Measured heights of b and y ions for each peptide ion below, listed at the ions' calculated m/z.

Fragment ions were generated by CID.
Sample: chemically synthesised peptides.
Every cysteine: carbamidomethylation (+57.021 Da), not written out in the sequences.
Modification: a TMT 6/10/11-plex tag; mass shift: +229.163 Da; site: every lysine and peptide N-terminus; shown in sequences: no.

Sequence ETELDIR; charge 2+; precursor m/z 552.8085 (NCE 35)
175.119 40 y1
288.203 749 y2
359.213 10 b1
516.314 20 y4
589.303 30 b3
817.414 999 b5
930.498 20 b6

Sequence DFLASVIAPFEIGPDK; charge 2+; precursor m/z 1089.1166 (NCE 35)
345.197 120 b1
376.276 569 y1
491.303 90 y2
492.266 160 b2
566.316 10 y8^2
588.355 140 y3
601.835 60 y9^2
605.350 190 b3
645.377 490 y4
658.377 70 y10^2
676.387 400 b4
707.911 30 y11^2
751.427 80 y12^2
758.461 250 y5
763.419 430 b5
862.487 559 b6
887.504 100 y6
917.022 90 y15^2
975.571 999 b7
1034.572 150 y7
1046.608 999 b8
1131.625 739 y8
1143.661 30 b9
1202.662 490 y9
1290.729 60 b10
1315.746 420 y10
1414.814 130 y11
1419.772 70 b11
1501.846 170 y12
1532.856 80 b12
1572.883 90 y13
1589.878 70 b13
1685.968 30 y14
1686.930 50 b14
1801.957 70 b15
1833.036 20 y15